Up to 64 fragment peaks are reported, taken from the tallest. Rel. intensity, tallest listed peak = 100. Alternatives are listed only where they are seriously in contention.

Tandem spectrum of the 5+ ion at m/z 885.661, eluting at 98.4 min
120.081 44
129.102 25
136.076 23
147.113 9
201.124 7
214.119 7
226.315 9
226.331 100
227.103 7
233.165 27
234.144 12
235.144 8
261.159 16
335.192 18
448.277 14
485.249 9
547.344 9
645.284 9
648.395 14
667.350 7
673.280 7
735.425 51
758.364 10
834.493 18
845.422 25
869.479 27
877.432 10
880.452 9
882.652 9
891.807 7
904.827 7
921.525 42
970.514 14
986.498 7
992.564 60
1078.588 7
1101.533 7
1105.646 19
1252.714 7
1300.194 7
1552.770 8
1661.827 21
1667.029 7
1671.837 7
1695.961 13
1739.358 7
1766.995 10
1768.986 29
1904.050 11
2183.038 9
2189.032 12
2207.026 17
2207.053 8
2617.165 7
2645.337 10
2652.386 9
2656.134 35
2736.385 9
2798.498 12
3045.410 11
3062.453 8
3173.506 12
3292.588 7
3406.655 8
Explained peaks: {"547.344": "y4+", "869.479": "y16++", "2798.498": "y25+", "667.350": "b6+", "880.452": "b8+ +VN", "235.144": "a2+", "120.081": "F immonium", "136.076": "Y immonium"}
Sequence: VYGSFLVNPESGYNVSLLYDLENLPASKDSIVHQAGMLKR
Estimated confidence: 60%
Probable second peptide in the scan: FLSHC(cam)LLVTLAC(cam)HHPGDFTPAM(ox)HASLDKFLASVSTVLTSK/5 at m/z 885.85, with y1+ 147.113, y2+ 234.144, b2+ 261.159, y3+ 335.192, y4+ 448.277, b4+ 485.249, b5+ 645.284, y6+ 648.395, y7+ 735.425, b6+ 758.364, y8+ 834.493, y9+ 921.525, y10+ 992.564, y11+ 1105.646, y12+ 1252.714, y16+ 1695.961, y17+ 1766.995, y18+ 1904.050, b19+ 2207.053, b27+ 3045.410, b28+ 3173.506

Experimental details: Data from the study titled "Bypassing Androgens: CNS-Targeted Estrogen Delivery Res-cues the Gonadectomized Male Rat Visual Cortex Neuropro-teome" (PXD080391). The sample originates from Rattus norvegicus. Sample details: strain: Brown Norway; material: visual cortex; treatment: orchiectomy. The digesting enzyme was trypsin. Which instrument? Orbitrap Exploris 480.